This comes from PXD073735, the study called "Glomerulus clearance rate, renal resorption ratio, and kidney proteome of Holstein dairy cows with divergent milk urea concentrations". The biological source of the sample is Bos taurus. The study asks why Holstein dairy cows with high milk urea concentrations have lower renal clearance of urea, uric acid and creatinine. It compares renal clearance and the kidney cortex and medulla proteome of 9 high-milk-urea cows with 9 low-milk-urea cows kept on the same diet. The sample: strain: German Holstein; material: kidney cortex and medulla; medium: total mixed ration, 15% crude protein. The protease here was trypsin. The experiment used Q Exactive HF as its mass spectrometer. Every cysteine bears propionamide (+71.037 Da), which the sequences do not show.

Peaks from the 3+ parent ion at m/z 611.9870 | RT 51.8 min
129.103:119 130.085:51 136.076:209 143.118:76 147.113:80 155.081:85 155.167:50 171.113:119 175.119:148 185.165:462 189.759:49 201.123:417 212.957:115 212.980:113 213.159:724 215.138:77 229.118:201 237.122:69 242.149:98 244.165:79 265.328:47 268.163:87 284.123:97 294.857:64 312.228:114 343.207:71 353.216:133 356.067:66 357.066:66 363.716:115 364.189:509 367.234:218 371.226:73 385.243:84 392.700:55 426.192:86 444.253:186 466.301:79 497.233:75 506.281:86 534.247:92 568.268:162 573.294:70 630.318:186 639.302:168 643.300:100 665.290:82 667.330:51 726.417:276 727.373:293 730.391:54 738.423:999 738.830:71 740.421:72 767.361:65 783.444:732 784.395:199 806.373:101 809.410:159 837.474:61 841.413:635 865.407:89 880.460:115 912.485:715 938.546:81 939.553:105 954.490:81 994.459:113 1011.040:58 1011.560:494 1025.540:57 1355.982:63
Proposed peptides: {"AGLPGEAAAAALGGPGETPAR": "firm, 99%"}
Mods: none | Chemical formula: C78H128N24O27 | Calculated monoisotopic mass: 1832.9381 Da | Precursor error: +0.6 ppm | Explained intensity: 26% | Bonds covered: 12 of 20 | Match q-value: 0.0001
Assignments: 175.12 y1 +R, 343.21 y3 +PA, 444.25 y4 +T, 573.29 y5 +E, 630.32 y6 +G, 727.37 y7 +P, 364.19 y7^2+, 784.40 y8 +G, 392.70 y8^2+, 841.41 y9 +G, 954.49 y10 +L, 1025.54 y11 +A, 242.15 b3 +AGL, 667.33 b8, 809.41 b10 +AA, 880.46 b11 +A, 767.36 y8-NH3, 268.16 GLP internal, 284.12 PGE internal, 497.23 PGEAAA internal